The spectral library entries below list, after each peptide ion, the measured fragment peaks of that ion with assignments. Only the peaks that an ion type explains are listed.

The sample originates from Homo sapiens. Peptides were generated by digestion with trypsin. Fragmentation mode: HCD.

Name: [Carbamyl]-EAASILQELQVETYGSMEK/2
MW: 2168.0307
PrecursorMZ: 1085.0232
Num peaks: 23
147.113 18 y1
173.055 21 b1
242.150 22 internal-LQ
244.093 49 b2
315.129 49 b3
343.198 13 internal-AASI
384.151 100 b4-H2O
402.160 30 b4
494.229 16 y4
497.236 60 b5-H2O
515.247 21 b5
628.330 14 b6
714.315 15 y6
815.362 19 y7
885.435 13 b8
944.409 22 y8
1043.478 20 y9
1171.534 13 y10
1284.623 17 y11
1395.649 13 y12-H2O
1524.715 18 y13-NH3
1541.743 20 y13
1654.819 15 y14
Reliability: very strong